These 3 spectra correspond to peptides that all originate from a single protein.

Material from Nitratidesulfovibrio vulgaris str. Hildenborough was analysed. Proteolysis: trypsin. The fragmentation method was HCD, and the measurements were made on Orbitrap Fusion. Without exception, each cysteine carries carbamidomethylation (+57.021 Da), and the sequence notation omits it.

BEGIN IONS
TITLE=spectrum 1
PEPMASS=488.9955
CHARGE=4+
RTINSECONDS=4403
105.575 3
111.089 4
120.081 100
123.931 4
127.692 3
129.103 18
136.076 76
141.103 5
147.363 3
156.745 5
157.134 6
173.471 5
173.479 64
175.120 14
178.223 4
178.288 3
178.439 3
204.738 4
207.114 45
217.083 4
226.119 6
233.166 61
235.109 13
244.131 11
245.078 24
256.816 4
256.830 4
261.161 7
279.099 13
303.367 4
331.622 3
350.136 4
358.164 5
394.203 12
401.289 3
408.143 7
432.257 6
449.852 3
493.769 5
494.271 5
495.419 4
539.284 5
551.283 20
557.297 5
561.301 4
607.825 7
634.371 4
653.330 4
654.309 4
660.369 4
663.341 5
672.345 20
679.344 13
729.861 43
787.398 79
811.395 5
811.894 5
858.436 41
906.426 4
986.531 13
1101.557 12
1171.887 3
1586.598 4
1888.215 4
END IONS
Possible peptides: {"FIAYDEIDKAPEEKER": "almost certain"}
Interpreted peaks: 120.081 [imm(F)]; 136.076 [imm(Y)]; 175.120 [y1]; 207.114 [internal AY-CO]; 217.083 [internal DE-CO]; 233.166 [a2]; 235.109 [internal AY]; 244.131 [internal DK]; 245.078 [internal DE]; 261.161 [b2]; 279.099 [internal YD]; 350.136 [internal AYD]; 358.164 [internal DEI]; 394.203 [y6++]; 408.143 [internal YDE]; 432.257 [y3]; 493.769 [y8++]; 494.271 [y8++ 13C]; 551.283 [y9++]; 561.301 [y4]; 607.825 [y10++]; 663.341 [y11-H2O++]; 672.345 [y11++]; 729.861 [y12++]; 787.398 [y6]; 811.395 [y13++]; 811.894 [y13++ 13C]; 858.436 [y7]; 986.531 [y8]; 1101.557 [y9]

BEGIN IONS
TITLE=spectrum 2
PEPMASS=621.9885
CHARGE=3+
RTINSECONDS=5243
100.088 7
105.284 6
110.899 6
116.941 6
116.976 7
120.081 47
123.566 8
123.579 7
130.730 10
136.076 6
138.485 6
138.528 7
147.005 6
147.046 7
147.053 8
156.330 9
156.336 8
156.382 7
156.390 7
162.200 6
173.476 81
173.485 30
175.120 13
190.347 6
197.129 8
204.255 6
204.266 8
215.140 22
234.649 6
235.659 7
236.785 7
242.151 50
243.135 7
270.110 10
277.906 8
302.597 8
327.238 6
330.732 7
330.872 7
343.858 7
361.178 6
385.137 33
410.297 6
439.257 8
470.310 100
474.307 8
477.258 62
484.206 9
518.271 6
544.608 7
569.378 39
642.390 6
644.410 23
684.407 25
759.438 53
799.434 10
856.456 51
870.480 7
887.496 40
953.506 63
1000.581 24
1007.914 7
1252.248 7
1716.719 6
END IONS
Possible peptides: {"ELLTSYGFPGDDVPVVR": "almost certain"}
Interpreted peaks: 120.081 [imm(F)]; 136.076 [imm(Y)]; 175.120 [y1]; 197.129 [internal VP]; 215.140 [a2]; 235.659 [y4++]; 243.135 [b2]; 270.110 [internal PGD]; 385.137 [internal PGDD]; 439.257 [b4-H2O]; 470.310 [y4]; 477.258 [y9++]; 484.206 [internal PGDDV]; 569.378 [y5]; 684.407 [y6]; 799.434 [y7]; 856.456 [y8]; 953.506 [y9]
Looks chimeric with: GAILQDAVSLVR (2+), giving 242.151 [b3]; 474.307 [y4]; 644.410 [y6]; 759.438 [y7]; 887.496 [y8]; 1000.581 [y9]

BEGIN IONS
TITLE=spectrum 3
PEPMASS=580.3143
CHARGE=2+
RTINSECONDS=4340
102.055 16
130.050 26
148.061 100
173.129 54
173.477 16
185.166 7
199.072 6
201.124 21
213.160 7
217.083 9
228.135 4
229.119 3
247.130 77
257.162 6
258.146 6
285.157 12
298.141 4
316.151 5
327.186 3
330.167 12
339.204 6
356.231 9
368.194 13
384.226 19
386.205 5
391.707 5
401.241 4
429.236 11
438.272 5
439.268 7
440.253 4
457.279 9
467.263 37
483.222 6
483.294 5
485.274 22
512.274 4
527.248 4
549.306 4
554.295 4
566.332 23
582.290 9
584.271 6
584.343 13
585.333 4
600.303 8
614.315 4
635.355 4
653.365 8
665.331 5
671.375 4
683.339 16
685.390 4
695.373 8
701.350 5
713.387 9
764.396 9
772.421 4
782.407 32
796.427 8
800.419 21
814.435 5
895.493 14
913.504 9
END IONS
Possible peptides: {"TVGAGVVSEIVE": "almost certain"}
Interpreted peaks: 102.055 [imm(E)]; 130.050 [y1-H2O]; 148.061 [y1]; 173.129 [a2]; 185.166 [internal IV-CO]; 199.072 [internal SE-H2O]; 201.124 [b2]; 213.160 [internal IV]; 217.083 [internal SE]; 228.135 [internal VGA]; 229.119 [y2-H2O]; 247.130 [y2]; 258.146 [b3]; 285.157 [internal VGAG]; 298.141 [internal VSE-H2O]; 316.151 [internal VSE]; 330.167 [internal SEI]; 368.194 [b5-H2O]; 386.205 [b5]; 429.236 [internal VSEI]; 457.279 [a6]; 467.263 [b6-H2O]; 485.274 [b6]; 566.332 [b7-H2O]; 584.343 [b7]; 653.365 [b8-H2O]; 671.375 [b8]; 772.421 [a9]; 782.407 [b9-H2O]; 800.419 [b9]; 895.493 [b10-H2O]; 913.504 [b10]

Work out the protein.
Elongation factor Tu (tuf, Q727D5).

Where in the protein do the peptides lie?
FIAYDEIDKAPEEKER (44-59), ELLTSYGFPGDDVPVVR (156-172), TVGAGVVSEIVE (386-397).

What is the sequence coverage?
45/397 residues (11%).